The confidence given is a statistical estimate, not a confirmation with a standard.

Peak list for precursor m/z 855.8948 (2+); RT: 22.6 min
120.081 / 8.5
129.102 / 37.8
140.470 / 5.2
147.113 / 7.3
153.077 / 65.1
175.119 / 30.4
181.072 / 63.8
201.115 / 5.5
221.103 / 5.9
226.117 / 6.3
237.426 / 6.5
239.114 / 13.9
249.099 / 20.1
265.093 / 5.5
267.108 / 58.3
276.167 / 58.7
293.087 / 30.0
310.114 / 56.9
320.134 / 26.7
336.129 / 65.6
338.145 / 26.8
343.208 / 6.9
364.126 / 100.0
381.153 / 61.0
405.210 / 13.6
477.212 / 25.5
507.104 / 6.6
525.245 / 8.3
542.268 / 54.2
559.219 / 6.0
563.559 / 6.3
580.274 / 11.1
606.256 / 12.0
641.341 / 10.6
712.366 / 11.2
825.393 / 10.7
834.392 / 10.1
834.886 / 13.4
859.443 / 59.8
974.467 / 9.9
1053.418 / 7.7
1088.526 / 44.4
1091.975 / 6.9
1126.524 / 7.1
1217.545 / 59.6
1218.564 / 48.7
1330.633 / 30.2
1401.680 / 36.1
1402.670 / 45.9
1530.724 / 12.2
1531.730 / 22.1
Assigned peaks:
| m/z | ion |
|---|---|
| 120.081 | F immonium |
| 153.077 | a1 |
| 175.119 | y1 |
| 181.072 | b1 |
| 239.114 | int(HE-CO) |
| 249.099 | int(HE-H2O) |
| 267.108 | int(HE) |
| 276.167 | y2 |
| 310.114 | b2 |
| 381.153 | b3 |
| 405.210 | y3 |
| 525.245 | y4-NH3 |
| 542.268 | y4 |
| 641.341 | y5 |
| 712.366 | y6 |
| 859.443 | y7 |
| 974.467 | y8 |
| 1053.418 | b9-NH3 |
| 1088.526 | y9 |
| 1217.545 | y10 |
| 1330.633 | y11 |
| 1401.680 | y12 |
| 1530.724 | y13 |
| 1531.730 | y13 iso1 |
Proposed sequence: (+43.01)-HEALENDFAVHETR [99%]
Mods: carbamylation on the N-terminus
Molecular formula: C72H107N23O26
Explained intensity: 60%
Bond coverage: 13 of 13
Taxon: Homo sapiens
Precursor neutral mass: 1709.775 Da

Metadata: The sample material stems from Homo sapiens. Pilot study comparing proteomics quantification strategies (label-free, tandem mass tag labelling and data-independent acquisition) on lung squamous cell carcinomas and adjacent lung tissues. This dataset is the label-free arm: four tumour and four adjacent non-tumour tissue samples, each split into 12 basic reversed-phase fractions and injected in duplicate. Recorded for this sample: material: lung tissue; clinical group: adjacent non-tumor lung; method: label-free LC-MS/MS, Q Exactive, basic reversed-phase fractionation; fraction: bRPLC fraction 01. The proteins were cleaved with trypsin. Fragmentation | HCD.